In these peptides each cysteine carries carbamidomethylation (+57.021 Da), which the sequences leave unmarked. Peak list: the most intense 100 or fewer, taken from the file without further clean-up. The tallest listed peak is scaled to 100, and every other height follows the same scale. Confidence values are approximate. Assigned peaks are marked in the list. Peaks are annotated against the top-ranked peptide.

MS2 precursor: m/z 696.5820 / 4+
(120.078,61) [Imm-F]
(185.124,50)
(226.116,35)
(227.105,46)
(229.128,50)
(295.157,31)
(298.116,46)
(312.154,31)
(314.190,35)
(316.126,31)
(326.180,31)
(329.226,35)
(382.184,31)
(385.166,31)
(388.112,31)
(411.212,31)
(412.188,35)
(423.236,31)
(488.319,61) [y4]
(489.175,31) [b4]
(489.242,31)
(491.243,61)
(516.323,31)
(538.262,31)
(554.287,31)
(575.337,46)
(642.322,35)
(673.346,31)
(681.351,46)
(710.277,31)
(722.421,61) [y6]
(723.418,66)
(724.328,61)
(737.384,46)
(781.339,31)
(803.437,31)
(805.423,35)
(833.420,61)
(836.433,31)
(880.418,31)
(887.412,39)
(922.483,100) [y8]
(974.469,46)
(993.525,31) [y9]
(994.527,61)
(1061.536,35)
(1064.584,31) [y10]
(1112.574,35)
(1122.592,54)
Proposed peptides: {"[Acetyl]-MEADSPAGPGAPEPLAEGAAAEFSSLLR": "tentative"}

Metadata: This sample is of Homo sapiens origin. Tryptic peptides from 4 µg cell lysate, injected onto 2 m monolithic silica C18 capillary column (100 µm i.d.), 8 h gradient at 500 nL/min, TripleTOF 5600. The proteins were cleaved with trypsin. Instrument of acquisition: TripleTOF 5600.